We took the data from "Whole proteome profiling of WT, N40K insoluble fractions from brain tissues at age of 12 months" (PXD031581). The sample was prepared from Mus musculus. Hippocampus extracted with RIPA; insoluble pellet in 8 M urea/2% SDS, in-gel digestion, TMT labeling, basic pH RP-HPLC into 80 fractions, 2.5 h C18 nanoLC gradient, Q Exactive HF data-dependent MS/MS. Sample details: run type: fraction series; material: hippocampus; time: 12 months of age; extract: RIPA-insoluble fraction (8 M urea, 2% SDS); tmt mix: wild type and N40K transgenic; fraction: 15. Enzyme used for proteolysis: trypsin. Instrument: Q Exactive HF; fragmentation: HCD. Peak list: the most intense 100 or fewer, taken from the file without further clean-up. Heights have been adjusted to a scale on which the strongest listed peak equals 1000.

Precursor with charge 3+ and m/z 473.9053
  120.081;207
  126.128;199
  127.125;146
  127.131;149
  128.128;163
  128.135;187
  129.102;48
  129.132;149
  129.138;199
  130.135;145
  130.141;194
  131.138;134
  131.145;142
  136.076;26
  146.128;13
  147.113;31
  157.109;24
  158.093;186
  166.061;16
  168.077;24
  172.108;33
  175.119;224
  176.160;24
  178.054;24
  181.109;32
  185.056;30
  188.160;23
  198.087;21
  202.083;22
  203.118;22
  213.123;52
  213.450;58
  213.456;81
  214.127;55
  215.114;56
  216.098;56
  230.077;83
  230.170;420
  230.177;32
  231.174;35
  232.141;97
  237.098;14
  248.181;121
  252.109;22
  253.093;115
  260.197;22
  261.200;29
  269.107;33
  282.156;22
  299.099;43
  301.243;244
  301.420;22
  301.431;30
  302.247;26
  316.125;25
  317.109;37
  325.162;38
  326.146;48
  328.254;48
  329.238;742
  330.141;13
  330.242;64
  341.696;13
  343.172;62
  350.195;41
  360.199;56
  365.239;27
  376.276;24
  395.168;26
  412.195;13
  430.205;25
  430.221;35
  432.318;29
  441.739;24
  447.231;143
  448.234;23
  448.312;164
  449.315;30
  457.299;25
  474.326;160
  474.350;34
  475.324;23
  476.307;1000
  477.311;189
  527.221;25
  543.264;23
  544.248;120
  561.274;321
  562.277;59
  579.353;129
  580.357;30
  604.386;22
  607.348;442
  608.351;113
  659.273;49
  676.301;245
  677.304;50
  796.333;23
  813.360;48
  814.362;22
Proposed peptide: [TMT6plex]-VFMHDNSQGR (almost certain)
Molecular formula: C57[13C]4H95N18[15N]O18S | Calculated mass: 1418.6928 Da | Organism: Mus musculus | Stretches of unproven order: none
Peaks accounted for:
175.12 y(1)
232.14 y(2)
360.20 y(3)
447.23 y(4)
561.27 y(5)
676.30 y(6)
813.36 y(7)
329.24 b(1)
476.31 b(2)
607.35 b(3)
430.22 b(5)++
157.11 y(1)-H2O
158.09 y(1)-NH3
215.11 y(2)-NH3
343.17 y(3)-NH3
430.21 y(4)-NH3
543.26 y(5)-H2O
544.25 y(5)-NH3
659.27 y(6)-NH3
330.14 y(6)-NH3++
796.33 y(7)-NH3
301.24 a(1)
448.31 a(2)
579.35 a(3)
198.09 internal-SQ-H2O
202.08 internal-NS
216.10 internal-SQ
230.08 internal-DN
253.09 internal-HD
269.11 internal-MH
299.10 internal-DNS-H2O
317.11 internal-DNS
120.08 immonium F
230.17 cleaved tag
126.13 reporter ion
127.13 reporter ion
127.13 reporter ion
128.13 reporter ion
128.14 reporter ion
129.13 reporter ion
129.14 reporter ion
130.14 reporter ion
130.14 reporter ion
131.14 reporter ion
131.15 reporter ion
231.17 cleaved tag iso1
302.25 a(1) iso1
330.24 b(1) iso1
448.23 y(4) iso1
449.32 a(2) iso1
477.31 b(2) iso1
562.28 y(5) iso1
580.36 a(3) iso1
608.35 b(3) iso1
677.30 y(6) iso1
814.36 y(7) iso1